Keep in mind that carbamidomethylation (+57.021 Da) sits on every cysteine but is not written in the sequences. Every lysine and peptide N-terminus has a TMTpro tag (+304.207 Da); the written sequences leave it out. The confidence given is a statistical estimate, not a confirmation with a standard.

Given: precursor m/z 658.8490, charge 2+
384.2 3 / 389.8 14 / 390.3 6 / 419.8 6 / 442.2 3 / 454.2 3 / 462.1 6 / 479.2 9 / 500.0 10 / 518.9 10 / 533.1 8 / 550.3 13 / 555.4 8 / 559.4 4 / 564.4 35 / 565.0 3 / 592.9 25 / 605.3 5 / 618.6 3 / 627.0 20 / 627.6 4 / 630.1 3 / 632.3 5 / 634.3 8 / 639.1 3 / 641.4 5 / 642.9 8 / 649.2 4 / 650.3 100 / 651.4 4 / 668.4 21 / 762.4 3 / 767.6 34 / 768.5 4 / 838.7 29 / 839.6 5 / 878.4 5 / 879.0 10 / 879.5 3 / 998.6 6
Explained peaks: y4 at 479.2; y5 at 550.3; y6 at 649.2; y7 at 762.4; b1 at 442.2; b2 at 555.4; b3 at 668.4; b4 at 767.6; b5 at 838.7; b6 at 998.6; b6^2 at 500.0; b7^2 at 564.4; b8^2 at 592.9; y4-NH3 at 462.1; y5-NH3 at 533.1; y6-NH3 at 632.3; b4 13C at 768.5; b5 13C at 839.6
Sequences that fit:
1) HIIVACEGN: 99%
Modifications: only the fixed ones; Molecular formula: C50[13C]7H94N14[15N]2O17S; Error: -3.4 ppm; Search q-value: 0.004; Protein: Ribonuclease pancreatic (RNASE1, P61823); Species: Bos taurus; Precursor neutral mass: 1315.683 Da

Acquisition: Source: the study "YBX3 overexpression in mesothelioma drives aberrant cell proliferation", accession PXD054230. In terms of species, the sample is from Homo sapiens. Sample details: material: cultured cells; extract: OOPS interface (RNA-bound proteins); mixed conditions: mesothelioma patient-derived cell lines 7T, 8T, 13T and healthy primary control cells. The peptides result from digestion with trypsin. Acquired on Orbitrap Fusion Lumos with CID. Fragment m/z values are accurate only to about 0.5.